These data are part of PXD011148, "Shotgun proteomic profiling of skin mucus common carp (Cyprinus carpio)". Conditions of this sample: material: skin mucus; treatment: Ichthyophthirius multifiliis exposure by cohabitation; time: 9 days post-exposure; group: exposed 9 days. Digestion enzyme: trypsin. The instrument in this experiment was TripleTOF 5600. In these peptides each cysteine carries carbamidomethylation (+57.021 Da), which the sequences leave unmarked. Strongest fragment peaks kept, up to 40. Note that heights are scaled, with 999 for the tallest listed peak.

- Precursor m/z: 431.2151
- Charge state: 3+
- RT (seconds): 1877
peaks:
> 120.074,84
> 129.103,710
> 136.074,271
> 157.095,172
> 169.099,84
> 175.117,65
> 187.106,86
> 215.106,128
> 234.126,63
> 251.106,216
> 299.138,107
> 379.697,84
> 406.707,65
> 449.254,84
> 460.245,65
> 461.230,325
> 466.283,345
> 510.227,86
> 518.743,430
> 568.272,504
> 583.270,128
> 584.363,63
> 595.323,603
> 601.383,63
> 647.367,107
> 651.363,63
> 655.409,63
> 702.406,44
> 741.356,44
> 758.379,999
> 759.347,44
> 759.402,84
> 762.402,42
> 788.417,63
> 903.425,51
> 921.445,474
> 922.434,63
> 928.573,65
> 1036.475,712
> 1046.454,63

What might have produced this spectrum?
#1 GVVDYYEKYR | 99%

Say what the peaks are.
129.103 a2, 136.074 immonium Y, 157.095 b2, 175.117 y1, 379.697 y5++, 449.254 y3-NH3, 461.230 y6++, 466.283 y3, 510.227 y7-NH3++, 518.743 y7++, 568.272 y8++, 595.323 y4, 741.356 y5-NH3, 758.379 y5, 903.425 y6-H2O, 921.445 y6, 1036.475 y7

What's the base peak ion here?
That's y5 at m/z 758.379, in other words the last 5 residues (YEKYR), charge 1+.